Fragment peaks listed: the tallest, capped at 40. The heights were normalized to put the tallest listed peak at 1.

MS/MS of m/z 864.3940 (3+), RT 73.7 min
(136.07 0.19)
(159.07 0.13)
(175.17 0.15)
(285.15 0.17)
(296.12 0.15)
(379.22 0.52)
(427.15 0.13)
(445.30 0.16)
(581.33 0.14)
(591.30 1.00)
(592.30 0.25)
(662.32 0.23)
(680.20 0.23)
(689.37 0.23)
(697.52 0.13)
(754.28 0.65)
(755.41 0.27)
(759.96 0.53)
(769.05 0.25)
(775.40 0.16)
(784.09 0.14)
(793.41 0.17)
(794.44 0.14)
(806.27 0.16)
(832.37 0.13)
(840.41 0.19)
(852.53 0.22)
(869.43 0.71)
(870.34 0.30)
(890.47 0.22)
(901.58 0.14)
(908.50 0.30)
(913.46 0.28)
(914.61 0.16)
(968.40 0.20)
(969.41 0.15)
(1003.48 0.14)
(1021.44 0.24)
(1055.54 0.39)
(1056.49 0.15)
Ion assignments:
ion	m/z
y5	591.30
y7	869.43
y6	754.28
y21^3+ or b15-H2O^2+	759.96
y3	379.22
y9	1055.54
y7 isotope	870.34
b8	908.50
y6 isotope	755.41
b15^2+	769.05
y5 isotope	592.30
b9	1021.44
b6	680.20
b6-H2O	662.32
b8-H2O	890.47
y8	968.40
imm(Y)	136.07
b7	793.41
b7-H2O	775.40
y9 isotope	1056.49
y8 isotope	969.41
y5^2+	296.12
y1	175.17
b9-H2O	1003.48
b5	581.33
Proposed sequence: EQGHEVLDLGTDGNASVDYPDFGR
Match confidence: confident
Formula: C110H163N31O42; Mass error: +1.2 ppm; From protein: Ribose 5-phosphate isomerase B (rpiB, A0ABU5LMY2); Measured neutral mass: 2590.160 Da; Order not fixed by the main ion series: E1-E5, G10-A15, P20-D21, F22-G23

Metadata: The study covers Rhizobium sp. Leaf68 and Sphingomonas sp. Leaf257. The proteins underwent trypsin digestion. Instrument: Orbitrap Fusion; fragmentation: HCD. The fragment scans are low resolution (about ±0.5 m/z).